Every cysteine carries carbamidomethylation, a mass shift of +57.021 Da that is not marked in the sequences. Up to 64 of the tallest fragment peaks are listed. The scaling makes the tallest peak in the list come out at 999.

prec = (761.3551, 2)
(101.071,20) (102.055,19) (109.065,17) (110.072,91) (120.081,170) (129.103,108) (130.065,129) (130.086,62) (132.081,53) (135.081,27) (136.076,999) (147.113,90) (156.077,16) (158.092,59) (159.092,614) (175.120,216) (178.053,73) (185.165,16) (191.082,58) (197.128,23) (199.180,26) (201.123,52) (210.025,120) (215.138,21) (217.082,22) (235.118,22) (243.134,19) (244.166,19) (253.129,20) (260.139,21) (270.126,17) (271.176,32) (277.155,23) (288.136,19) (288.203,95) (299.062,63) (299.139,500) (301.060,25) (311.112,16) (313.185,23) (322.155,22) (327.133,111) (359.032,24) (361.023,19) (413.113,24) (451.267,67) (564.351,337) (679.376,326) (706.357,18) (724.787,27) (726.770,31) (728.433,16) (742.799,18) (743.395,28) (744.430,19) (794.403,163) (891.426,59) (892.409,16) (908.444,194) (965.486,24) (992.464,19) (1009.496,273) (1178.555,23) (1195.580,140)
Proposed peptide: YYWTNN(+0.98)DLYIR - almost certain, 99%
PTMs: deamidation on N6
Precursor error: +1.3 ppm
Matched intensity: 72%
Species: Homo sapiens
Measured neutral mass: 1520.696 Da
Residues the ladder does not order: none
Annotation: immonium Y 136.076, y1-NH3 158.092, immonium W 159.092, y1 175.120, internal-WT-CO 260.139, internal-WT-H2O 270.126, y2-NH3 271.176, internal-LY 277.155, internal-WT 288.136, y2 288.203, a2 299.139, b2 327.133, y3 451.267, y4 564.351, y5 679.376, y6 794.403, y7-NH3 891.426, y7 908.444, y8-NH3 992.464, y8 1009.496, y9-NH3 1178.555, y9 1195.580

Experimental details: Sample origin: Homo sapiens. Sample details: material: ejaculated spermatozoa. The protease used was trypsin. Fragmentation mode: HCD.